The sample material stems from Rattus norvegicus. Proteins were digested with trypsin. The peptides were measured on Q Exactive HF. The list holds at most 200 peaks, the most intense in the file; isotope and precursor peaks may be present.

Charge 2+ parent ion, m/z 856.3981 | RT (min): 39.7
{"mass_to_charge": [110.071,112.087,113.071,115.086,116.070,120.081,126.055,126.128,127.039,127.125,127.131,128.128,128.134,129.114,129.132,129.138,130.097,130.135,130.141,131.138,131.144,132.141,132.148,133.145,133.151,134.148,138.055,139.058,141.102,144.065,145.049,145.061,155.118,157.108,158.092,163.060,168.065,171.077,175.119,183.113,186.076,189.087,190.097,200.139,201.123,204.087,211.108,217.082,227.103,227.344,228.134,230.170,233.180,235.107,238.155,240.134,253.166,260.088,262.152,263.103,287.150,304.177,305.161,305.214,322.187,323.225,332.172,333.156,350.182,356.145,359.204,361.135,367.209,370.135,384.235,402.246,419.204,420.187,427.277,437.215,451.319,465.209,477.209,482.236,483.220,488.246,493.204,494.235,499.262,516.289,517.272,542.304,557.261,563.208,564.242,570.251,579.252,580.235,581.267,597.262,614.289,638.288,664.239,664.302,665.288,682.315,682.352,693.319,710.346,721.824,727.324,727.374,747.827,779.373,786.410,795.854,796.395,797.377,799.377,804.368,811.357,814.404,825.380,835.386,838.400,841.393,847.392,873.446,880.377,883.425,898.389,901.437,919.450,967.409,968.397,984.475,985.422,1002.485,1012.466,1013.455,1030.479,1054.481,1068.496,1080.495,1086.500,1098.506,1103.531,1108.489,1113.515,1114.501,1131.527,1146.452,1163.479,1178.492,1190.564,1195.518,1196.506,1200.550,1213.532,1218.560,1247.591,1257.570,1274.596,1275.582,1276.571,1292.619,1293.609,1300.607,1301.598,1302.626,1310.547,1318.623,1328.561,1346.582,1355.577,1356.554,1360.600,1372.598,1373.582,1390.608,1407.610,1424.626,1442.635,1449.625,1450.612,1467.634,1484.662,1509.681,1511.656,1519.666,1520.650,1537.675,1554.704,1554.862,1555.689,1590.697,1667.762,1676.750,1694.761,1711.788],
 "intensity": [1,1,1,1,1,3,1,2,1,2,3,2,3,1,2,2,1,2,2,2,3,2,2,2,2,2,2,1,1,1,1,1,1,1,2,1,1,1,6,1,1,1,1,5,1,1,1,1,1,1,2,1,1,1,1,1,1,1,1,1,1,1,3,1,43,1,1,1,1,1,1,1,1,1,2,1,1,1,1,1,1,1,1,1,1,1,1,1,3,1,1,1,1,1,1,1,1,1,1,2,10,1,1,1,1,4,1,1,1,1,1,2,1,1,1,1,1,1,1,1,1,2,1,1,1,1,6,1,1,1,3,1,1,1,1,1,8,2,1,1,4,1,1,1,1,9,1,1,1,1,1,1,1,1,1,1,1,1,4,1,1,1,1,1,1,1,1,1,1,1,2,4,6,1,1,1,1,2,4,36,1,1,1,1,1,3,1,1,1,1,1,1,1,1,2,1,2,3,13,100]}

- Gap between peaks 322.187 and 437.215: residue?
  The residue mass of aspartate (D) is 115.027, which matches the gap of 115.028.

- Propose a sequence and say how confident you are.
  NLRDDISSETSGDFR
Confidence: 99%

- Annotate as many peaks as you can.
  immonium R-NH3 = 112.087, immonium F = 120.081, tag reporter = 126.128, tag reporter = 127.125, tag reporter = 127.131, tag reporter = 128.128, tag reporter = 128.134, immonium R = 129.114, tag reporter = 129.132, tag reporter = 129.138, tag reporter = 130.135, tag reporter = 130.141, tag reporter = 131.138, tag reporter = 131.144, tag reporter = 132.141, tag reporter = 132.148, tag reporter = 133.145, tag reporter = 133.151, tag reporter = 134.148, internal SG = 145.061, y1-H2O = 157.108, y1-NH3 = 158.092, internal TS-H2O = 171.077, y1 = 175.119, internal IS-H2O = 183.113, internal TS = 189.087, a2 = 200.139, internal IS = 201.123, b2-NH3 = 211.108, internal SE = 217.082, b2 = 228.134, internal DF-CO = 235.107, internal SGD = 260.088, internal DF = 263.103, y2-H2O = 304.177, y2-NH3 = 305.161, y2 = 322.187, internal TSGD = 361.135, b3-NH3 = 367.209, b3 = 384.235, y3-H2O = 419.204, y3-NH3 = 420.187, y3 = 437.215, y4-NH3 = 477.209, b4-NH3 = 482.236, y4 = 494.235, b4 = 499.262, b10-H2O++ = 557.261, y5-NH3 = 564.242, y5 = 581.267, b5-NH3 = 597.262, b5 = 614.289, b12++ = 638.288, y6-H2O = 664.302, y6-NH3 = 665.288, y6 = 682.315, b6-NH3 = 710.346, b6 = 727.374, a7 = 786.410, b7-H2O = 796.395, b7-NH3 = 797.377, y14++ = 799.377, y7 = 811.357, b7 = 814.404, parent-H2O++ = 847.392, a8 = 873.446, y8-H2O = 880.377, b8-H2O = 883.425, y8 = 898.389, b8 = 901.437, y9-H2O = 967.409, y9-NH3 = 968.397, y9 = 985.422, a9 = 1002.485, b9-H2O = 1012.466, b9-NH3 = 1013.455, b9 = 1030.479, y10-H2O = 1080.495, y10 = 1098.506, a10 = 1103.531, b10-H2O = 1113.515, b10-NH3 = 1114.501, b10 = 1131.527, a11 = 1190.564, y11-H2O = 1195.518, y11-NH3 = 1196.506, b11-H2O = 1200.550, y11 = 1213.532, b11 = 1218.560, a12 = 1247.591, b12-H2O = 1257.570, b12 = 1275.582, y12-H2O = 1310.547, y12 = 1328.561, b13-H2O = 1372.598, b13-NH3 = 1373.582, b13 = 1390.608, y13-NH3 = 1467.634, y13 = 1484.662, a14 = 1509.681, b14-H2O = 1519.666, b14-NH3 = 1520.650, b14 = 1537.675, parent = 1711.788